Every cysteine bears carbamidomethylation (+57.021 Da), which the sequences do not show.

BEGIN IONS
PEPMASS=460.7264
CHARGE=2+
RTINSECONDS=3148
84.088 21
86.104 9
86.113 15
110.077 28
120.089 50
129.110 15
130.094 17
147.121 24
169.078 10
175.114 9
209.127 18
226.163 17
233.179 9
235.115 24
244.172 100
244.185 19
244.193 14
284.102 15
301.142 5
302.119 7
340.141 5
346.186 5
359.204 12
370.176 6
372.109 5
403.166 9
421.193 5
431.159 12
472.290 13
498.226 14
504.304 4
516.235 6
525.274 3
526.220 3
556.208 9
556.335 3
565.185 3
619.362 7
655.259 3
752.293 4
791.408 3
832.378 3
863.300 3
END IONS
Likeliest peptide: EGDFIDPK 99%
Mods: none; Formula: C41H61N9O15; Monoisotopic mass: 919.4287 Da; Explained intensity: 29%; Backbone bonds with an ion: 5 of 7; Neutral mass: 919.438 Da; Order taken from the database: G2-D3, P7-K8
Fragment assignments: 226.16 y2-H2O; 244.17 y2; 284.10 b3-H2O; 359.20 y3; 472.29 y4; 619.36 y5; 791.41 y7

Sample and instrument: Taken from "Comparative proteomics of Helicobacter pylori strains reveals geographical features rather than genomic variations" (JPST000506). Recorded for this sample: organism: Helicobacter pylori. The protease used was trypsin.